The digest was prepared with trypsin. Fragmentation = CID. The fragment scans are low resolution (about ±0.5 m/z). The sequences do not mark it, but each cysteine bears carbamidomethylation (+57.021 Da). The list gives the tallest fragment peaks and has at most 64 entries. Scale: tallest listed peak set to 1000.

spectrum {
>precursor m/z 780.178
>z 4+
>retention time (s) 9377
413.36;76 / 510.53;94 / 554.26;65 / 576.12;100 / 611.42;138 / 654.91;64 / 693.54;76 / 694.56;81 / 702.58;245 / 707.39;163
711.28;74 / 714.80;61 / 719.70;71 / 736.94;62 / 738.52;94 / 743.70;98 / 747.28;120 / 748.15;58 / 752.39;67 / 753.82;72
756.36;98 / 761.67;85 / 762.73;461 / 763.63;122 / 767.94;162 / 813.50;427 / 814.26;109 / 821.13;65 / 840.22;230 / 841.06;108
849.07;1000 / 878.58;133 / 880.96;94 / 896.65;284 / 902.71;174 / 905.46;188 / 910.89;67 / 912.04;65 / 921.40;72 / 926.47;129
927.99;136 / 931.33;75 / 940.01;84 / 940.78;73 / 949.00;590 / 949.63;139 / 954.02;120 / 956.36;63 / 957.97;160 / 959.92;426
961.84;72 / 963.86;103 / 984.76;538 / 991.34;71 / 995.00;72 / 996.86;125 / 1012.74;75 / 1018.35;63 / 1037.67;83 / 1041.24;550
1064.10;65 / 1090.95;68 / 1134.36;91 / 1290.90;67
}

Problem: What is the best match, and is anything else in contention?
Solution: VEIAPEVLSVIASIATSEVEGITGHFAELK[Label:13C(6)15N(2)] (high)

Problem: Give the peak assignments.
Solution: 413.36 = b4+ | 611.42 = a6+ or b12++ | 694.56 = y20+++ | 738.52 = b7+ | 747.28 = b15++ | 752.39 = y6+ | 762.73 = y14++ | 813.50 = y15++ | 849.07 = y16++ | 902.71 = y26+++ | 905.46 = y17++ or b18++ | 926.47 = y27+++ | 940.01 = y18-H2O++ | 949.00 = y18++ | 984.76 = y19++ | 1037.67 = b10+ | 1041.24 = y20++ | 1134.36 = y22++

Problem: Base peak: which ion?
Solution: m/z 849.07 is y16++: the last 16 residues (ATSEVEGITGHFAELK), charge 2+.

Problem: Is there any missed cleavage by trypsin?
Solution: No site was missed.

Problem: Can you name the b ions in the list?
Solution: b4, b7, b10 and b15.